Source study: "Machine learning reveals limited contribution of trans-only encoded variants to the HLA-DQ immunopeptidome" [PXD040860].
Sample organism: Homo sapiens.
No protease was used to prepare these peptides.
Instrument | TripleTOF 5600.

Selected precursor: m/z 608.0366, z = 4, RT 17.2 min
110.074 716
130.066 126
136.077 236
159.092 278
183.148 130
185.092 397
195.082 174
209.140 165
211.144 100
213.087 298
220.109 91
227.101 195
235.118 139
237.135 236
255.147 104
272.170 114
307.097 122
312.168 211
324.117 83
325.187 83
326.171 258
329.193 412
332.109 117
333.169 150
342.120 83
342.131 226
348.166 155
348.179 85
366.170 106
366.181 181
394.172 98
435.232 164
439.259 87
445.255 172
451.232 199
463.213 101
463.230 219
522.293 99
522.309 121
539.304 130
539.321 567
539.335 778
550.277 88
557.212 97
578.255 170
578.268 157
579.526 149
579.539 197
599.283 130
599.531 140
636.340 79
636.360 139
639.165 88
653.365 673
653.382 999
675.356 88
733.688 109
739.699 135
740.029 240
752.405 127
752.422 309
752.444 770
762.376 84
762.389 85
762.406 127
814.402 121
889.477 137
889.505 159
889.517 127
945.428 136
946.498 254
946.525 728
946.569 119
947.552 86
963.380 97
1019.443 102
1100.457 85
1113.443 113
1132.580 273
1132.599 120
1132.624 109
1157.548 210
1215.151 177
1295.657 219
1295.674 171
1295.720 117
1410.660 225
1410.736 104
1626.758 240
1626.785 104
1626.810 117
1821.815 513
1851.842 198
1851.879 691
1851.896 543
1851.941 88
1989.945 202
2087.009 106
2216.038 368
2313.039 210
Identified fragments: y2 at 272.170, y3 at 329.193, y5 at 539.335, y6 at 653.365, y7 at 752.444, y8 at 889.505, y8++ at 445.255, y9 at 946.525, y10 at 1132.599, y11 at 1295.657, y14 at 1626.758, y16 at 1851.879, y19+++ at 739.699, y20++ at 1157.548, b2 at 213.087, b3 at 342.131, b5 at 578.255, b9 at 1019.443, y2-NH3 at 255.147, y3-NH3 at 312.168, y5-NH3 at 522.309, y6-NH3 at 636.340, b3-H2O at 324.117, a2 at 185.092, PI-CO internal at 183.148, VH-CO internal at 209.140, PI internal at 211.144, PE internal at 227.101, HP internal at 235.118, VH internal at 237.135, NPI internal at 325.187, PEV internal at 326.171, SED internal at 332.109, PEVH internal at 463.230, imm. H at 110.074, imm. Y at 136.077, imm. W at 159.092, y19+++ M+1 at 740.029
Peptide candidates:
1. DPEVHPQSEDYWGHVNPIGPR | firm, 99%
Elemental formula: C108H153N31O34
Theoretical neutral mass: 2428.1196 Da
Precursor error: -1.0 ppm
Share of listed intensity explained: 49%
Order not fixed by the main ion series: V4-H5, P6-Q7, S8-E9, P17-I18, P20-R21